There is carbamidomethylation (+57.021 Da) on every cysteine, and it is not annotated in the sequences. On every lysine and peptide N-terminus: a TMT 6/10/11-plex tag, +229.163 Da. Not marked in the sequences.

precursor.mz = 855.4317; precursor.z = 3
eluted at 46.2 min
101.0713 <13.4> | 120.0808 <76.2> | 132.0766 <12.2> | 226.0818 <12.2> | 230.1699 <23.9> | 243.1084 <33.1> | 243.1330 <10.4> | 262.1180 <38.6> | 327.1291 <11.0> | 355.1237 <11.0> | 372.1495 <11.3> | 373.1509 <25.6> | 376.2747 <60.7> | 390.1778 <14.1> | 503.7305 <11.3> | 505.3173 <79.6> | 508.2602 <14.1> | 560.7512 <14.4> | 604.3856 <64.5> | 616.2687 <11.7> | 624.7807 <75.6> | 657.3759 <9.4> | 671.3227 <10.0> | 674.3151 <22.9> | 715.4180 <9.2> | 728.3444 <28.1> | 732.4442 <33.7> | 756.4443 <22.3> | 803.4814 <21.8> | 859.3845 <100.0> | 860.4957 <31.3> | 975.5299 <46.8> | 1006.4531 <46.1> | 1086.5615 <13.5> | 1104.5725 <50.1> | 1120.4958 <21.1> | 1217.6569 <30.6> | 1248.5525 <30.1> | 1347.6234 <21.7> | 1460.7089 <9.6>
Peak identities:
376.2747: y1
505.3173: y2
604.3856: y3
732.4442: y4
803.4814: y5
860.4957: y6
975.5299: y7
1104.5725: y8
1217.6569: y9
508.2602: b2
671.3227: b3
728.3444: b4
859.3845: b5
1006.4531: b6
1120.4958: b7
1248.5525: b8
1347.6234: b9
1460.7089: b10
715.4180: y4-NH3
1086.5615: y8-H2O
243.1084: NQ internal
243.1330: IE internal
262.1180: FN internal
372.1495: N[+0.9840]GAQ internal
390.1778: FNQ internal
101.0713: Imm-Q
120.0808: Imm-F
230.1699: intact tag
Top hit: YDYGMFNQVIEN[+0.9840]GAQVEK
Estimated probability: 99%
Modifications: deamidation on N12
Formula: C109[13C]8H176N24[15N]2O36S
Monoisotopic mass: 2563.2670 Da
Bond coverage: 16 of 17
Species: Oceanidesulfovibrio marinus

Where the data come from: The sample analysed here came from Oceanidesulfovibrio marinus. The sample: run type: fraction series; strain: CS1; material: cells. Digestion protease: trypsin. Tandem mass spectra were obtained on Q Exactive Plus by means of HCD fragmentation.